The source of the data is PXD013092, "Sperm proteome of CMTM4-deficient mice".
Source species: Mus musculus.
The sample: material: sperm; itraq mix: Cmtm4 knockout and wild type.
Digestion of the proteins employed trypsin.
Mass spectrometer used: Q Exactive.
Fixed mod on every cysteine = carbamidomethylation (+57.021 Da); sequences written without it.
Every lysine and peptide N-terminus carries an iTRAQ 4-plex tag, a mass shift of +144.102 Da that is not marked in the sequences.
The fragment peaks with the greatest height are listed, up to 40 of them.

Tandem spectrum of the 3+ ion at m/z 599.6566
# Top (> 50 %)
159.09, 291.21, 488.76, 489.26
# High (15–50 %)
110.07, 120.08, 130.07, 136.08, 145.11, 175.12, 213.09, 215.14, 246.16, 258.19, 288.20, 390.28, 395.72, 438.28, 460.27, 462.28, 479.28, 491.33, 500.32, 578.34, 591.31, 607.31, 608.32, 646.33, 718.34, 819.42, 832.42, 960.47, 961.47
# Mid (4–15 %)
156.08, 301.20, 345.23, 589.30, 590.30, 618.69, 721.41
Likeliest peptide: LMAMIDSVGPM(ox)TVK
P(correct): 0.98
Mods: oxidation on M11
Intensity explained: 28%
Backbone bonds with an ion: 7 of 13
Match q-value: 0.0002
Protein: Testis-expressed protein 101 (Tex101, Q9JMI7)
Residues: 194-207
Precursor neutral mass: 1795.948 Da
Residues the ladder does not order: M2-A3, I5-D6, S7-M11
Annotation: intact tag = 145.11, b1 = 258.19, y1 = 291.21, y2 = 390.28, b3 = 460.27, y3 = 491.33, b4 = 591.31, b6 = 819.42